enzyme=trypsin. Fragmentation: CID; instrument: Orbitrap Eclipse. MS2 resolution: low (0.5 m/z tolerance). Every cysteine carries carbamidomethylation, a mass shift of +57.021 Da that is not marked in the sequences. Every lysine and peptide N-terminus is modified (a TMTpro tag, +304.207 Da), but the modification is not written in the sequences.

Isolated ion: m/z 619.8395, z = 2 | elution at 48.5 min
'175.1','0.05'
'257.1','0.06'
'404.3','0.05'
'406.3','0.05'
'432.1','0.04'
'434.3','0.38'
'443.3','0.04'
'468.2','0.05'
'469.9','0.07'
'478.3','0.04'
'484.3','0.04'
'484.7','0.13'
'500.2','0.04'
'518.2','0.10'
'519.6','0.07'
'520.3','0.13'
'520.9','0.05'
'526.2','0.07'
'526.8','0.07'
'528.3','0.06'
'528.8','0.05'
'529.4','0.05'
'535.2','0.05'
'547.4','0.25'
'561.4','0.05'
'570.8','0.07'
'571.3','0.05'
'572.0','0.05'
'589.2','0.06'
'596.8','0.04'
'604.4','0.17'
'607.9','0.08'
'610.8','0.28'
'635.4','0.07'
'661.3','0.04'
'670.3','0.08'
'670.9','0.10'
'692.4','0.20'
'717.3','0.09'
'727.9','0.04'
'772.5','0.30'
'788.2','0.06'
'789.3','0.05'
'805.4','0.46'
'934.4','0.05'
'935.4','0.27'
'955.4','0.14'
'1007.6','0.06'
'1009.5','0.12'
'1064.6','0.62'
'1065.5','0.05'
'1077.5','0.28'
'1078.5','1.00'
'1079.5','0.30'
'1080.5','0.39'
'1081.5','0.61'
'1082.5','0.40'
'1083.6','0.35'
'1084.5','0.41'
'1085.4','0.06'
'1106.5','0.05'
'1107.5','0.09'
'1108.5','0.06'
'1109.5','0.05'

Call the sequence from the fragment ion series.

Precursor at m/z 619.8395 and 2+, hence neutral mass 1237.664 Da.

From a start of water plus a proton (19.018), the y ions read from the C-terminal end:
y1 175.1: +156.1 = R
y 635.4: +460.3 = an unresolved gap
y 692.4: +57.0 = G
y 805.4: +113.0 = L/I
Between the last y ion and the whole peptide (MH+): 433.3 = E with the terminal +304.21

The b series is read from the N-terminus and starts from a proton (1.007):
b1 434.3: +433.3 = E with the terminal +304.21
b2 547.4: +113.1 = L/I
b3 604.4: +57.0 = G
b5 772.5: +168.1 = possibly A + P (order not shown)
b6 935.4: +162.9 = Y
b7 1064.6: +129.2 = E
How far from the last b ion to MH+ minus water? 156.1 = R

These steps get as far as ELG<168.1>YER, leaving the gaps open. Mass does not tell L from I, so L stands for either.

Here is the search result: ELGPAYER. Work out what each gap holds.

Gap 168.1 -> PA (168.090)
Its calculated mass is 1237.663 Da, and the precursor gives 1237.664.

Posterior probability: 99%
Fragment matches: b7 = 1064.6, y7 = 805.4, b1 = 434.3, b5 = 772.5, parent-H2O^2 = 610.8, b6 = 935.4, b2 = 547.4, y6 = 692.4, b3 = 604.4, y4-H2O = 520.3, y5 = 635.4, a1 = 406.3, b7 M+1 = 1065.5, y1 = 175.1